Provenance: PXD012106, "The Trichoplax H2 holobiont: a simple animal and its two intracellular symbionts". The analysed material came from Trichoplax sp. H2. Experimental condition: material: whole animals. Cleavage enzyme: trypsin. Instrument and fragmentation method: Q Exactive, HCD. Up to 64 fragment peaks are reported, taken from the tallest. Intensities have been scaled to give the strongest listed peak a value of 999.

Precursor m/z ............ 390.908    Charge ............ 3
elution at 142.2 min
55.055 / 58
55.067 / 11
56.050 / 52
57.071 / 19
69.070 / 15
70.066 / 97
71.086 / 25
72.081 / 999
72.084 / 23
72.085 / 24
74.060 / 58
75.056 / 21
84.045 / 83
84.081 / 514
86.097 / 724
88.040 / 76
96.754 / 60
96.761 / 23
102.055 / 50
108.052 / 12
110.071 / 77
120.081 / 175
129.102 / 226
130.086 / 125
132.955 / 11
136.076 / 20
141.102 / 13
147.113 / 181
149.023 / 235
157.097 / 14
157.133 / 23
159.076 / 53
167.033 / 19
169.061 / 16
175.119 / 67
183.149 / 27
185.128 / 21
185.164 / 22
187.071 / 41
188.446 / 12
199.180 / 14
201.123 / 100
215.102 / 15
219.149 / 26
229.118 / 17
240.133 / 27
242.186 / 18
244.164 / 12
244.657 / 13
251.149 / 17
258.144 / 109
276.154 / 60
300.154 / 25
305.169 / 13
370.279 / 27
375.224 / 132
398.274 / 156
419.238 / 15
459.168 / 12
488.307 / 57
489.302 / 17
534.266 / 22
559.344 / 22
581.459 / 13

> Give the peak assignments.
Imm-V 72.081
y1++ 74.060
Imm-E-H2O 84.045
Imm-K-NH3 84.081
Imm-L/I 86.097
Imm-D 88.040
Imm-E 102.055
y1-H2O 129.102
y1-NH3 130.086
b3-H2O++ 141.102
y1 147.113
internal GV 157.097
internal AL-CO 157.133
internal DA-CO 159.076
internal AL 185.128
internal DA 187.071
internal VE-CO 201.123
internal VD 215.102
internal VE 229.118
b2 242.186
y4++ 244.657
y2-H2O 258.144
y2 276.154
internal DAL 300.154
a4 370.279
y3 375.224
b4 398.274
y4 488.307
y5 559.344

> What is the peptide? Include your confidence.
* KLGVVDALVEK (99%)

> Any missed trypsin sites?
The enzyme failed to cut after K1, giving a count of 1.

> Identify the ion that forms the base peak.
That peak, m/z 72.081, is Imm-V: the immonium ion of valine.